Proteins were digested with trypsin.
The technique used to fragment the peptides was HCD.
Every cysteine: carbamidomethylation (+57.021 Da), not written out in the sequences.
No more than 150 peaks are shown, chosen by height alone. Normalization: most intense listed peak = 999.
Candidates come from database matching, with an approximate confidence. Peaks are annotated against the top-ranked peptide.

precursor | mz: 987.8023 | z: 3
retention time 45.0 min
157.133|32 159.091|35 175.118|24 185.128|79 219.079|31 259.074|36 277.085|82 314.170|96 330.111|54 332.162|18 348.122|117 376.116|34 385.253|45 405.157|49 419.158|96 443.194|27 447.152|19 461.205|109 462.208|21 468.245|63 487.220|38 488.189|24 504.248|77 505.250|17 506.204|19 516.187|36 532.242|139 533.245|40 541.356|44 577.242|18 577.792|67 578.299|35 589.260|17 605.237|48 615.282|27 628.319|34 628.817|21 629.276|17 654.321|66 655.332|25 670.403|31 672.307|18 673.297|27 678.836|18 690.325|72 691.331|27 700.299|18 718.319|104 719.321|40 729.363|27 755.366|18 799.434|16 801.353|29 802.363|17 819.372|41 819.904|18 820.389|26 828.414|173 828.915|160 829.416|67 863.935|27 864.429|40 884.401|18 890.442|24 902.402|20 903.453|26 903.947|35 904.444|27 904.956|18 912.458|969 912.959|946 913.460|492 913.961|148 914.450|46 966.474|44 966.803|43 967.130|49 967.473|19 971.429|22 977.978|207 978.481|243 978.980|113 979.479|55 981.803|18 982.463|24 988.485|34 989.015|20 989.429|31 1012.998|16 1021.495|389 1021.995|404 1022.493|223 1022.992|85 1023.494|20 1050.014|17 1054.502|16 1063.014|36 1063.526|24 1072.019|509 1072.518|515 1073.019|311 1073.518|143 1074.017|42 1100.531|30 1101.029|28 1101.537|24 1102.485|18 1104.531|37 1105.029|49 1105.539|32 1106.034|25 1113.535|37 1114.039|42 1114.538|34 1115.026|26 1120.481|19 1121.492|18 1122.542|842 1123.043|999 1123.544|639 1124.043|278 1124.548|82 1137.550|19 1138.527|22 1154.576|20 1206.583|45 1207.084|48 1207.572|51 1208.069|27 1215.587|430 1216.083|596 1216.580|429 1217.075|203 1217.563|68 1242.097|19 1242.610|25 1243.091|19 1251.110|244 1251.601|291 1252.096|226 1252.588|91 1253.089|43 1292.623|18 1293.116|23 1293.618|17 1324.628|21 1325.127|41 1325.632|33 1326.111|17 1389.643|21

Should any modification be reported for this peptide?
Yes, report oxidation on M4.

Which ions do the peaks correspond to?
175.118 -> y1 | 385.253 -> y3 | 541.356 -> y4 | 670.403 -> y5 | 799.434 -> y6 | 1154.576 -> y9 | 577.792 -> y9++ | 628.319 -> y10++ | 678.836 -> y11++ | 729.363 -> y12++ | 828.414 -> y14++ | 863.935 -> y15++ | 912.458 -> y16++ | 977.978 -> y17++ | 1021.495 -> y18++ | 1072.019 -> y19++ | 1122.542 -> y20++ | 1215.587 -> y21++ | 1251.110 -> y22++ | 1324.628 -> y23++ | 185.128 -> b2 | 314.170 -> b3 | 461.205 -> b4 | 532.242 -> b5 | 718.319 -> b6 | 819.372 -> b7 | 1137.550 -> y9-NH3 | 819.904 -> y14-NH3++ | 903.453 -> y16-H2O++ | 903.947 -> y16-NH3++ | 1063.014 -> y19-H2O++ | 1113.535 -> y20-H2O++ | 1206.583 -> y21-H2O++ | 1242.097 -> y22-H2O++ | 1292.623 -> y23-CH4SO++ | 443.194 -> b4-H2O | 468.245 -> b5-CH4SO | 654.321 -> b6-CH4SO | 755.366 -> b7-CH4SO | 801.353 -> b7-H2O | 902.402 -> b8-H2O | 989.429 -> b9-H2O | 1120.481 -> b10-H2O | 157.133 -> a2 | 504.248 -> a5 | 690.325 -> a6 | 966.474 -> prec-CH4SO+++ | 981.803 -> prec-H2O+++ | 219.079 -> int(M(ox)A) | 259.074 -> int(EM(ox)-H2O) | 277.085 -> int(EM(ox)) | 330.111 -> int(AEM(ox)-H2O) | 348.122 -> int(AEM(ox)) | 405.157 -> int(M(ox)AW) | 419.158 -> int(AEM(ox)A) | 506.204 -> int(M(ox)AWT) | 159.091 -> immonium W | 462.208 -> b4 isotope | 505.250 -> a5 isotope | 533.245 -> b5 isotope | 578.299 -> y9++ isotope | 628.817 -> y10++ isotope | 691.331 -> a6 isotope | 719.321 -> b6 isotope | 802.363 -> b7-H2O isotope | 828.915 -> y14++ isotope | 829.416 -> y14++ 2nd isotope | 864.429 -> y15++ isotope | 904.444 -> y16-NH3++ isotope | 912.959 -> y16++ isotope | 913.460 -> y16++ 2nd isotope | 913.961 -> y16++ 3rd isotope | 966.803 -> prec-CH4SO+++ isotope | 967.130 -> prec-CH4SO+++ 2nd isotope | 967.473 -> prec-CH4SO+++ 3rd isotope | 978.481 -> y17++ isotope | 978.980 -> y17++ 2nd isotope | 979.479 -> y17++ 3rd isotope | 1021.995 -> y18++ isotope | 1022.493 -> y18++ 2nd isotope | 1022.992 -> y18++ 3rd isotope | 1072.518 -> y19++ isotope | 1073.019 -> y19++ 2nd isotope | 1073.518 -> y19++ 3rd isotope | 1114.039 -> y20-H2O++ isotope | 1114.538 -> y20-H2O++ 2nd isotope | 1121.492 -> b10-H2O isotope | 1123.043 -> y20++ isotope | 1123.544 -> y20++ 2nd isotope | 1124.043 -> y20++ 3rd isotope | 1207.084 -> y21-H2O++ isotope | 1216.083 -> y21++ isotope | 1216.580 -> y21++ 2nd isotope | 1217.075 -> y21++ 3rd isotope | 1251.601 -> y22++ isotope | 1252.096 -> y22++ 2nd isotope | 1252.588 -> y22++ 3rd isotope | 1293.116 -> y23-CH4SO++ isotope | 1293.618 -> y23-CH4SO++ 2nd isotope | 1325.127 -> y23++ isotope | 1325.632 -> y23++ 2nd isotope

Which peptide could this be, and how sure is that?
#1 LAEM(ox)AWTTSMPAPTTTTPEEEERPLR [0.99]

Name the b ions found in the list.
b2, b3, b4, b5, b6 and b7.